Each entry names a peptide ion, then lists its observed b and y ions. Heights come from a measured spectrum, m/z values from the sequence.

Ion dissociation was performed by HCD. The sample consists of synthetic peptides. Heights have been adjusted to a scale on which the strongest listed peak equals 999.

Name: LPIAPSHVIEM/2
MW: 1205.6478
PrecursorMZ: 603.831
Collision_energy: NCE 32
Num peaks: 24
150.058 220 y1
211.144 999 b2
279.101 170 y2
324.228 240 b3
358.708 589 b7++
392.185 80 y3
395.265 290 b4
406.702 40 y7++
408.242 679 b8++
464.784 110 b9++
491.253 20 y4
529.306 160 b10++
547.289 579 y10++
579.350 30 b6
628.312 110 y5
715.344 50 y6
716.409 340 b7
812.397 749 y7
815.477 569 b8
883.434 889 y8
928.561 190 b9
996.518 420 y9
1057.604 80 b10
1093.571 180 y10

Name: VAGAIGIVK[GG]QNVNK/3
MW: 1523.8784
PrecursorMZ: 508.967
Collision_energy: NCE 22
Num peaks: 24
147.113 30 y1
171.113 250 b2
228.134 30 b3
261.156 60 y2
299.171 80 b4
360.224 20 y3
412.255 60 b5
422.735 50 y6++
469.277 30 b6
472.270 80 y7++
474.267 50 y4
528.812 20 y8++
557.322 150 y9++
582.361 60 b7
602.326 80 y5
613.864 170 y10++
649.383 50 y11++
677.894 999 y12++
681.429 20 b8
713.412 619 y13++
844.464 100 y6
943.532 90 y7
1056.616 20 y8
1113.637 50 y9

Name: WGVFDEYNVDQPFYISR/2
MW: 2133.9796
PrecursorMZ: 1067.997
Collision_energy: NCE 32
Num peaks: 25
175.119 150 y1
244.108 879 b2
262.151 290 y2
343.176 330 b3
375.235 250 y3
490.245 20 b4
538.298 190 y4
605.272 70 b5
685.367 70 y5
734.314 70 b6
782.420 989 y6
897.378 40 b7
910.478 999 y7
1011.421 20 b8
1025.505 739 y8
1110.489 50 b9
1124.573 350 y9
1225.516 20 b10
1238.616 639 y10
1401.680 509 y11
1530.722 290 y12
1645.749 330 y13
1792.818 240 y14
1891.886 10 y15
1948.908 20 y16

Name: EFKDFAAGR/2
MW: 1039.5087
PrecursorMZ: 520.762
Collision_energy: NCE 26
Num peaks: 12
175.119 30 y1
232.140 80 y2
277.118 70 b2
303.178 150 y3
374.215 300 y4
382.706 609 y7++
405.213 20 b3
456.240 450 y8++
520.240 90 b4
636.310 999 y6
667.309 20 b5
764.405 370 y7